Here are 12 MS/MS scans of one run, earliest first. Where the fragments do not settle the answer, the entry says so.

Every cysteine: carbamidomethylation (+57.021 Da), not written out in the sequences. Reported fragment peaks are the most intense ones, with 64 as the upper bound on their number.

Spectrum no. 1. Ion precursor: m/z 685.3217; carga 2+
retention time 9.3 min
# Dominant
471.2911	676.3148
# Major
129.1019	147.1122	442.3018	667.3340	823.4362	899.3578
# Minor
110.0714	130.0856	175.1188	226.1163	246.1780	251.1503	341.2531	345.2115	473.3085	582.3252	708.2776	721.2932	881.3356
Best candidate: EGSDSASHQPQVK
Conf.: 90%
Calculated mass: 1368.6270 Da | Matched intensity: 71% | Bonds covered: 4 of 12 | Neutral mass: 1368.629 Da
Peak assignments:
p-H2O++	676.31
y4	471.29
y1-H2O	129.10
y1	147.11
y7	823.44
b9	899.36
b9-H2O	881.34
y2	246.18
y5-NH3	582.33
y1-NH3	130.09
Imm-H	110.07
QP internal	226.12

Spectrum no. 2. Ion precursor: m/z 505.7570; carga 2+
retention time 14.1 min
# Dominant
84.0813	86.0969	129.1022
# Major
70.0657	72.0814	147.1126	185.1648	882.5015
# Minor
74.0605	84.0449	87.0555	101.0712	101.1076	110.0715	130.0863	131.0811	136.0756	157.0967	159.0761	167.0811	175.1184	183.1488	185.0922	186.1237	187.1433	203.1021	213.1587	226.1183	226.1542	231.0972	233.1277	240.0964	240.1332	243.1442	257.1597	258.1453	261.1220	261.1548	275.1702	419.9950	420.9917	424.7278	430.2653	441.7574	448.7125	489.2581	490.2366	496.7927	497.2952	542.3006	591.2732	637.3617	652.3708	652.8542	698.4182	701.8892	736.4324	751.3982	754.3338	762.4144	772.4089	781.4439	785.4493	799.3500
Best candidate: no confident match
Neutral mass: 1009.499 Da

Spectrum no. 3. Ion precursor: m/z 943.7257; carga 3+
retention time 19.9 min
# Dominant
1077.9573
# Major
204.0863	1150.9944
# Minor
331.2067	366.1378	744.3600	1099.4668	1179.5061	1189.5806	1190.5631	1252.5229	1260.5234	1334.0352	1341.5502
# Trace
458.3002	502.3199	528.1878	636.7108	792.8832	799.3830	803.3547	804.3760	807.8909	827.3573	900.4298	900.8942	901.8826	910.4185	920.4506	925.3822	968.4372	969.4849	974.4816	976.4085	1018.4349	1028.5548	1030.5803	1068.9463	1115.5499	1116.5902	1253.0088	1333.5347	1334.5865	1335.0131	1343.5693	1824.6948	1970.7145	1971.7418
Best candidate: not identified
Neutral mass: 2828.155 Da

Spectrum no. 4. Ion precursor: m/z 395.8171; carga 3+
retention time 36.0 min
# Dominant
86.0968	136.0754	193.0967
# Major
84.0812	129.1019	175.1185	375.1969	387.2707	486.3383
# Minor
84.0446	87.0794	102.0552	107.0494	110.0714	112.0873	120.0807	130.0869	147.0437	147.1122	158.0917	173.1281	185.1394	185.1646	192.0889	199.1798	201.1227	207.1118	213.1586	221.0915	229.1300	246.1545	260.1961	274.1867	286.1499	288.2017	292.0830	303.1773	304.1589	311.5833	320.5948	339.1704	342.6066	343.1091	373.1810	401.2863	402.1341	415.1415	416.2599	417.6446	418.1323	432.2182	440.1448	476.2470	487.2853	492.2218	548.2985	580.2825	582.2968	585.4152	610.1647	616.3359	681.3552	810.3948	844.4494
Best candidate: unassigned
Neutral mass: 1184.429 Da

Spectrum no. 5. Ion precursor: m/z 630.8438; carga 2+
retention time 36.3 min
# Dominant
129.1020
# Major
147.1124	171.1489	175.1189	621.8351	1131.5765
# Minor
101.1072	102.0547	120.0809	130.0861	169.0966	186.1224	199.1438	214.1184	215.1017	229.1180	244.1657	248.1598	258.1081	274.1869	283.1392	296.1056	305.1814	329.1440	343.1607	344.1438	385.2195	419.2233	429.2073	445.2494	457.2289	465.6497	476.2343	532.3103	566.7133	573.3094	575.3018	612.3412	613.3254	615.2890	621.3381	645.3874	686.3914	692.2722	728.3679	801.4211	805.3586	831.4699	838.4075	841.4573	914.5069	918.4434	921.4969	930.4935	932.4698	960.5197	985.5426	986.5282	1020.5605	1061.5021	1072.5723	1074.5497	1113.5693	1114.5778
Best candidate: no reliable match
Neutral mass: 1259.673 Da

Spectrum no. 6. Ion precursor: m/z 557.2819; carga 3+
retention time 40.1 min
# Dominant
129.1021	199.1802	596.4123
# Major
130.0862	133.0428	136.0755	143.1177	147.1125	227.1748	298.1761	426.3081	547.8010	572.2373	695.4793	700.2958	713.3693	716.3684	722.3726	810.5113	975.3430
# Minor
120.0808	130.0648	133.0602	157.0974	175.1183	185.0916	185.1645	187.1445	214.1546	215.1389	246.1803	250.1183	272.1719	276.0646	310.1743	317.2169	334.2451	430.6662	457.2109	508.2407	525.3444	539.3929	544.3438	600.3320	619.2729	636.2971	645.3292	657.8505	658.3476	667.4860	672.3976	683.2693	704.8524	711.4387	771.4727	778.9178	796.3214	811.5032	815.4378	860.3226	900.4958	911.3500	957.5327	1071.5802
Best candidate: not identified
Neutral mass: 1668.824 Da
A peptide near this m/z would explain some peaks: LLEDKNGEVQNLAVK, 3+, precursor 557.31. Ions: y1 147.11, b2 227.17, y2 246.18, y3 317.22, y5 544.34, y7 771.47, y9 957.53, y10 1071.58

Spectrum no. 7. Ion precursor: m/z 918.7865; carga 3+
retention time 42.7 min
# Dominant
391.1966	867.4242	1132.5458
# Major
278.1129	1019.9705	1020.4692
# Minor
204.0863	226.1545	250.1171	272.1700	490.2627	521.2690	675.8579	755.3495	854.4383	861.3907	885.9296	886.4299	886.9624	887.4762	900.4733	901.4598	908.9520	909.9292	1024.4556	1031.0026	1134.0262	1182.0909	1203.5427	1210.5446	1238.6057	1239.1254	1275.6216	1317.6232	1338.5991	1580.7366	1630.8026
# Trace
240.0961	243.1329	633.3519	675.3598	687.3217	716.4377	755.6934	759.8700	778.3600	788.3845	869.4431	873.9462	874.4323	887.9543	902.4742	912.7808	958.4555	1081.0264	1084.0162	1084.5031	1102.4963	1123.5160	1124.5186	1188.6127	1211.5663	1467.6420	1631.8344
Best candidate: unassigned
Neutral mass: 2753.338 Da

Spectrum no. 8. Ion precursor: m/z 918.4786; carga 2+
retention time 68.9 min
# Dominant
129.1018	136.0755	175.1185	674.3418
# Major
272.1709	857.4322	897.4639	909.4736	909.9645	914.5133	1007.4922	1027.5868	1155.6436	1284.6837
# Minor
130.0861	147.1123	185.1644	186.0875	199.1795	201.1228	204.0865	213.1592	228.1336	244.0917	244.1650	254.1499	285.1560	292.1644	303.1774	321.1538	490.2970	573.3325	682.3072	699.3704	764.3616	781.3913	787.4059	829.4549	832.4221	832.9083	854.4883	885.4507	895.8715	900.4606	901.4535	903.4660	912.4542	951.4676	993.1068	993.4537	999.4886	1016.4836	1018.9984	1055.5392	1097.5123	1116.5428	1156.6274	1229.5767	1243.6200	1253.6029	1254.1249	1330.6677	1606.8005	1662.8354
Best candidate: VLFESPRPESWGIYR
Conf.: 80%
Other candidates: another sequence or form (20%)
Neutral mass: 1834.943 Da
Peak assignments:
y1	175.12
Imm-Y	136.08
y11++	674.34
p-NH3++	909.96
p-H2O++	909.47
y8	1007.49
b2	213.16
a2	185.16
y6	781.39
y10-NH3	1243.62
y2-NH3	321.15
b7	829.45

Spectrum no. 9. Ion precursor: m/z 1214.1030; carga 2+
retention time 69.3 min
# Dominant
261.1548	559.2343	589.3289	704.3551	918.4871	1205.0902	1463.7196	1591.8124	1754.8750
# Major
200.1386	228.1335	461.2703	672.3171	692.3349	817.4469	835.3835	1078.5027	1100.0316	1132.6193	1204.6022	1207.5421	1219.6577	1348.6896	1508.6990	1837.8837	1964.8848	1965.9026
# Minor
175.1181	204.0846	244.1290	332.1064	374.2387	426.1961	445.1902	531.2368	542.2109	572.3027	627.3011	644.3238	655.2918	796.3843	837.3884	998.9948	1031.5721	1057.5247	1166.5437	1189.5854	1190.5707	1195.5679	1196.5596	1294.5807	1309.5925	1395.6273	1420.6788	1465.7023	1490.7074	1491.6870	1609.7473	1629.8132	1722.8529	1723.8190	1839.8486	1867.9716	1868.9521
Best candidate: no confident match
Neutral mass: 2426.191 Da

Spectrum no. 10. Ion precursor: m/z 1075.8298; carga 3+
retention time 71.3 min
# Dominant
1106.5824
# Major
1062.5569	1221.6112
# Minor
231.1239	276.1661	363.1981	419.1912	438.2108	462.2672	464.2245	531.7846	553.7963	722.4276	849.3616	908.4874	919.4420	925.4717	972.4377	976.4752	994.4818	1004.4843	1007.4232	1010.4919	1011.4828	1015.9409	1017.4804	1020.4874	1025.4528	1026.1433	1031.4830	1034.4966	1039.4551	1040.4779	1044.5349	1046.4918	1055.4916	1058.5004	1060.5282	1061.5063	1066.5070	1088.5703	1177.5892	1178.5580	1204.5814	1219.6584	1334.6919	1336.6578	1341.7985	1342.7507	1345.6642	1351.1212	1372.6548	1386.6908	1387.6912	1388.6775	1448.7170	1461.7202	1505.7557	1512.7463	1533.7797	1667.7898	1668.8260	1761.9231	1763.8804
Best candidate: no confident match
Neutral mass: 3224.468 Da

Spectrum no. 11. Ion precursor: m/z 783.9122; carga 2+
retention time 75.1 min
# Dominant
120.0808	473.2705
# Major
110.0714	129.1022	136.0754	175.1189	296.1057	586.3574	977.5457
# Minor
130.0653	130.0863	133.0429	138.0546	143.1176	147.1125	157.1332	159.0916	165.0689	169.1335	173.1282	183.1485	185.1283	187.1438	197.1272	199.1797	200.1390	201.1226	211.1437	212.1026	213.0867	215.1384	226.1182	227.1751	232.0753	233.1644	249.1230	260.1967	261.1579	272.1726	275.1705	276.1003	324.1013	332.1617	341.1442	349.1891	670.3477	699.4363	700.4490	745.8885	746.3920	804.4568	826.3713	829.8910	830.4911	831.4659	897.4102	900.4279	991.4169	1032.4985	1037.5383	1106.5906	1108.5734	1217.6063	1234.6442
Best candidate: no confident match
Neutral mass: 1565.810 Da
A peptide near this m/z would explain some peaks: LAM(ox)QEFMILPTGAK, 2+, precursor 783.41. Ions: y1 147.11, b2 185.13, y3 275.17, b3 332.16, y5 473.27, y6 586.36, y7 699.44, y9 977.55, y10 1106.59, y11 1234.64

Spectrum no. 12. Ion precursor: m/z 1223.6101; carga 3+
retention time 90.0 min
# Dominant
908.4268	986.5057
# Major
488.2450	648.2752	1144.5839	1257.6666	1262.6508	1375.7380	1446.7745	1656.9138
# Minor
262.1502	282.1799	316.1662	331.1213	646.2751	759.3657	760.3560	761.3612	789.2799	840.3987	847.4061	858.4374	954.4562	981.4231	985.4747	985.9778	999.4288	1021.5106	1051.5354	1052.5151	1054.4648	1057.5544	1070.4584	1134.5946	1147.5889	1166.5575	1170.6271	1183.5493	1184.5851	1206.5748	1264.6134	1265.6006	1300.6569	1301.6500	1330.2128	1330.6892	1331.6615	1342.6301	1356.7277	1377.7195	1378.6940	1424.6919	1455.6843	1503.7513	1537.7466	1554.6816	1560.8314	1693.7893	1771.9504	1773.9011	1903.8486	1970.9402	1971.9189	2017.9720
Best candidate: no reliable match
Neutral mass: 3667.808 Da

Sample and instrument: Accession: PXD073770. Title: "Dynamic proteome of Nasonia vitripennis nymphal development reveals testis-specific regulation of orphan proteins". The analysed material came from Nasonia vitripennis. The proteins underwent trypsin digestion. Source instrument: Q Exactive HF.